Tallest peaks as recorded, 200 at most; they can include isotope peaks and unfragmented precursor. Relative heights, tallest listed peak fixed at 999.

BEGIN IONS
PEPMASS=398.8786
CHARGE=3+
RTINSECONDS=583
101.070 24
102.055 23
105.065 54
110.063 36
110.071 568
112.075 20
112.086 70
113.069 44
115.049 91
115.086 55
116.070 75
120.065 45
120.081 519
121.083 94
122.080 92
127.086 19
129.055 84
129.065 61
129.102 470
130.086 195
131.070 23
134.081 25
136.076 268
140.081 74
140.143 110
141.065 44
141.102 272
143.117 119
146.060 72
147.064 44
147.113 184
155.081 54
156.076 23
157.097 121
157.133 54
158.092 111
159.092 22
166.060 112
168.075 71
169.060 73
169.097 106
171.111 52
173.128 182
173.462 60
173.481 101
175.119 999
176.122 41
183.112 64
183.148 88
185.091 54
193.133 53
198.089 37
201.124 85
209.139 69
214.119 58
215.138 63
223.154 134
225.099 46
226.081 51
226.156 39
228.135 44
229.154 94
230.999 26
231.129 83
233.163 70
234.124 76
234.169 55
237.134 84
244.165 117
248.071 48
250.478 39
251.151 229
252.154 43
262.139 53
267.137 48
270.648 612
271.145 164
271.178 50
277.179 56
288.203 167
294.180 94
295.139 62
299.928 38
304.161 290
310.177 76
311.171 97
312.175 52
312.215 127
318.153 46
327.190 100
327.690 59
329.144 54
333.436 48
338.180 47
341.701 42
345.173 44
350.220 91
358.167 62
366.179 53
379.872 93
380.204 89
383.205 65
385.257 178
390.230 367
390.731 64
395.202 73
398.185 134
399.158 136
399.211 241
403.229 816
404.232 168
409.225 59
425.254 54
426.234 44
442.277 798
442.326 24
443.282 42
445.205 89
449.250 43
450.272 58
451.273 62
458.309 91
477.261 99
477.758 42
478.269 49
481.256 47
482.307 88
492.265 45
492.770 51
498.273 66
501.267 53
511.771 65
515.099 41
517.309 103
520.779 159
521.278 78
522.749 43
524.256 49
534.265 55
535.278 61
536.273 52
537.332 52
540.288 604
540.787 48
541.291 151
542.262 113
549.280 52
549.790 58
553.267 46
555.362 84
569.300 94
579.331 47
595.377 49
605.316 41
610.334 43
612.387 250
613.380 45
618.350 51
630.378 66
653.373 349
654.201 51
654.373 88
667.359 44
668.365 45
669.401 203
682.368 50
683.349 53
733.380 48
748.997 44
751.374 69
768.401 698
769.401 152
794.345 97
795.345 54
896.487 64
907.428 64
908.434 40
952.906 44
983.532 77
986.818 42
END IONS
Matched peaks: y_1 (175.12), y_2 (304.16), y_3 (403.23), y_4 (540.29), y_4^2+ (270.65), y_5 (653.37), y_5^2+ (327.19), y_6 (768.40), b_2 (185.09), b_3^2+ (214.12), y_1-NH3 (158.09), y_6-NH3 (751.37), a_2 (157.10), int. LHV (350.22), int. DLH (366.18), int. SK[GG]D (445.21), imm E (102.06), imm H (110.07), imm R-NH3 (112.09), y_1 M+1 (176.12), y_5^2+ M+1 (327.69), y_3 M+1 (404.23), y_4 M+1 (541.29), y_5 M+1 (654.37), y_6 M+1 (769.40)
Likeliest peptide: PSK[GG]DLHVER
Match confidence: 0.99
Could also be: none
Mods: a diglycine remnant of ubiquitin on K3
Theoretical neutral mass: 1193.6153 Da
Precursor error: -1.1 ppm
Matched intensity: 32%
Bond coverage: 7 of 8
Taxon: Mus musculus
Precursor neutral mass: 1193.614 Da
Peptide ends: one end was not made by the enzyme
Order not fixed by the main ion series: P1-S2

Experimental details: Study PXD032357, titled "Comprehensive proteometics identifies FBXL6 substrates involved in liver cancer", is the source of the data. Taxon: Mus musculus. Enzyme used for proteolysis: trypsin. Run on Orbitrap Fusion, fragmented with HCD.